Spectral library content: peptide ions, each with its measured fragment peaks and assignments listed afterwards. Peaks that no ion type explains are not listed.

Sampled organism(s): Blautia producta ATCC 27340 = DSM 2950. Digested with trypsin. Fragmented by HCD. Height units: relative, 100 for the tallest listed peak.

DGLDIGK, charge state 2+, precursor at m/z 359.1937
129.102;39 [y1-H2O]
130.087;22 [y1-NH3]
145.061;18 [a2]
147.113;31 [y1]
155.045;3 [b2-H2O]
173.056;17 [b2]
186.124;23 [y2-H2O]
187.108;95 [y2-NH3]
204.134;100 [y2]
258.146;19 [a3]
273.169;5 [y5^2+]
286.141;12 [b3]
317.218;51 [y3]
414.238;5 [y4-H2O]
415.222;6 [y4-NH3]
432.246;81 [y4]
545.327;18 [y5]
Confidence: 99%

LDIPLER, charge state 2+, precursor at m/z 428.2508
102.055;5 [immonium E]
158.092;1 [y1-NH3]
175.118;14 [y1]
183.147;3 [internal-IP-CO]
201.122;12 [a2]
211.143;4 [internal-IP]
229.117;19 [b2]
243.132;1 [internal-LE]
257.651;14 [y4^2+]
287.133;1 [y2-NH3]
304.160;2 [y2]
340.183;1 [internal-PLE]
400.221;1 [y3-NH3]
417.241;7 [y3]
496.281;2 [y4-H2O]
497.268;7 [y4-NH3]
514.295;100 [y4]
627.378;23 [y5]
742.404;16 [y6]
Confidence: 99%

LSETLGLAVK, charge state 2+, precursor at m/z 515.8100
102.055;43 [immonium E]
129.101;45 [y1-H2O]
130.085;21 [y1-NH3]
147.112;36 [y1]
173.127;62 [a2]
183.111;28 [b2-H2O]
201.122;61 [b2]
242.149;16 [internal-GLA]
244.164;8 [y5^2+]
246.180;16 [y2]
312.153;14 [b3-H2O]
317.216;36 [y3]
341.217;13 [internal-GLAV]
355.231;7 [internal-LGLA]
413.202;9 [b4-H2O]
430.300;10 [y4]
487.322;55 [y5]
600.406;35 [y6]
701.448;59 [y7]
812.481;11 [y8-H2O]
830.494;71 [y8]
899.511;19 [y9-H2O]
917.522;100 [y9]
Confidence: 99%

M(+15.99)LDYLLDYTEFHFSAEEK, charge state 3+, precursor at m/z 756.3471
102.055;48 [immonium E]
110.071;24 [immonium H]
120.080;66 [immonium F]
129.101;48 [y1-H2O]
130.086;18 [y1-NH3]
136.075;100 [immonium Y]
147.112;37 [y1]
197.127;20 [b2-CH4SO]
233.130;98 [a2]
258.143;25 [y2-H2O]
261.125;52 [b2]
276.153;25 [y2]
312.153;29 [b3-CH4SO]
342.200;23 [internal-LLD]
376.150;48 [b3]
387.188;18 [y3-H2O]
392.179;28 [internal-LDY]
405.197;15 [y3]
505.263;15 [internal-LDYL]
539.213;28 [b4]
563.263;30 [y5]
612.779;22 [y10^2+]
710.332;44 [y6]
751.825;26 [y12^2+]
808.359;43 [y13^2+]
847.386;45 [y7]
994.452;26 [y8]
1224.533;30 [y10]
1387.602;29 [y11]
1502.627;39 [y12]
1615.698;15 [y13]
Confidence: 99%